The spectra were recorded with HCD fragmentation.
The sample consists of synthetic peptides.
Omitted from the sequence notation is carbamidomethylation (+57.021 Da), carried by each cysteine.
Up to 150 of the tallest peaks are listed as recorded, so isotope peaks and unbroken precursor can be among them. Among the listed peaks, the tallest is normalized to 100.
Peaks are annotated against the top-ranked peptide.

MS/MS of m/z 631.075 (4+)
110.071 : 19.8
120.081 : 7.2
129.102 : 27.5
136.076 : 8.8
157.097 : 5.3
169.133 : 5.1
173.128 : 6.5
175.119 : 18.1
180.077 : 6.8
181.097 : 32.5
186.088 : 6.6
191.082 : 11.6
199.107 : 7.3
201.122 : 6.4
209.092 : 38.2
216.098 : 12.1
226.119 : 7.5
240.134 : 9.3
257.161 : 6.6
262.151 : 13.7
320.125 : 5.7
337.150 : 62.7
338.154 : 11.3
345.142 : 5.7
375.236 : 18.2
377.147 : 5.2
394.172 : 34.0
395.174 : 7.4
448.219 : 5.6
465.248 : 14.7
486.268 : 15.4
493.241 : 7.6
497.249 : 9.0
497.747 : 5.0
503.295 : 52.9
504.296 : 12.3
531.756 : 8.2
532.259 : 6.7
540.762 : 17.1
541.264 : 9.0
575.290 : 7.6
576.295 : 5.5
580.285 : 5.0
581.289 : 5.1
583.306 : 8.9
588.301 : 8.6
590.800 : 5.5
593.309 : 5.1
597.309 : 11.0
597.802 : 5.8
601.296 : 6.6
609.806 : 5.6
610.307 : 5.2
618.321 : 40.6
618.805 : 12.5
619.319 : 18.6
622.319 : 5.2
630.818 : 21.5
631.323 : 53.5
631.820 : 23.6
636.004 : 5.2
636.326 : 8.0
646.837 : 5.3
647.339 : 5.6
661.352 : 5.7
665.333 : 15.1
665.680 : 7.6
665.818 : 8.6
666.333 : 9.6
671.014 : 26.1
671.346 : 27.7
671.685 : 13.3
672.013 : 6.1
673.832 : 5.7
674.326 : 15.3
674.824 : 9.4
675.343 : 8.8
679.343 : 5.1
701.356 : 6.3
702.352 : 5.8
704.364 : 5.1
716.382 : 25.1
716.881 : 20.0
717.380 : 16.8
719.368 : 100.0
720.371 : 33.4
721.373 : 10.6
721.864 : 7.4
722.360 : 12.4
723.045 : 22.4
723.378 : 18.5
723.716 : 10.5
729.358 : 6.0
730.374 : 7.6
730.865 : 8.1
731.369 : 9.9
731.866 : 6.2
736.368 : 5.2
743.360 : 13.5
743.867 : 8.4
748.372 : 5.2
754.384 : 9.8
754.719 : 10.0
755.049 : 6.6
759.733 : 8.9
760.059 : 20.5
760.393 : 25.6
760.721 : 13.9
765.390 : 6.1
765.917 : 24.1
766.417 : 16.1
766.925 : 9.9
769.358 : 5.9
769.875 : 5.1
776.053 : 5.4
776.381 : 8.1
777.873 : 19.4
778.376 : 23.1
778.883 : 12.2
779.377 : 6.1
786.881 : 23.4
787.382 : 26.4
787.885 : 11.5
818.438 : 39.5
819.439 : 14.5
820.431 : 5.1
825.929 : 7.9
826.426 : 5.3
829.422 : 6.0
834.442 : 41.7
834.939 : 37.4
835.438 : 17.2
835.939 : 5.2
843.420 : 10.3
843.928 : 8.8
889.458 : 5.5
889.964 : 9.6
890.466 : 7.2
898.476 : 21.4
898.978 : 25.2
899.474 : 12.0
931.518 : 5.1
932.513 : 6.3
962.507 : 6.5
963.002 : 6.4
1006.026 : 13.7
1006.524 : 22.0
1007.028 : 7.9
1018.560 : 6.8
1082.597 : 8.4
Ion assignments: y1 175.119 | y2 262.151 | y3 375.236 | y4 503.295 | y5 618.321 | y6 719.368 | y7 818.438 | y8 931.518 | y9 1018.560 | y12^2 716.382 | y13^2 765.917 | y14^2 834.442 | y15^2 898.476 | y16^2 962.507 | y17^2 1006.026 | y17^3 671.014 | y19^3 723.045 | y4-17 486.268 | y5-17 601.296 | y6-18 701.356 | y14-17^2 825.929 | y15-17^2 889.964 | b2-18 209.092 | b3-18 337.150 | b4-18 394.172 | b5-18 493.241 | b13-18^2 743.360 | b14-18^2 786.881 | b15-18^2 843.420 | a2 199.107 | int GV-28 129.102 | int GV 157.097 | int SL-28 173.128 | int QG 186.088 | int SL 201.122 | int SQ 216.098 | int PQ 226.119 | int EQS 345.142 | Imm-H 110.071 | b3-18 13C 338.154 | b4-18 13C 395.174 | y4 13C 504.296 | y17^3 13C 671.346 | y17^3 13C2 671.685 | y17^3 13C3 672.013 | y12^2 13C 716.881 | y12^2 13C2 717.380 | y6 13C 720.371 | y6 13C2 721.373 | y19^3 13C 723.378 | y19^3 13C2 723.716 | b13-18^2 13C 743.867 | y13^2 13C 766.417 | y13^2 13C2 766.925 | b14-18^2 13C 787.382 | b14-18^2 13C2 787.885 | y7 13C 819.439 | y14-17^2 13C 826.426 | y14^2 13C 834.939 | y14^2 13C2 835.438 | y14^2 13C3 835.939 | b15-18^2 13C 843.928 | y15-17^2 13C 890.466 | y15^2 13C 898.978 | y15^2 13C2 899.474 | y16^2 13C 963.002 | y17^2 13C 1006.524 | y17^2 13C2 1007.028
What it could be:
#1 EPQGVSQQHVREQSLVTDQLSR 99%
Modified residues: none
Calculated mass: 2520.2681 Da
Backbone bonds with an ion: 16 of 21
Residues whose order the peaks leave open: E1-Q3, G4-V5, R11-Q13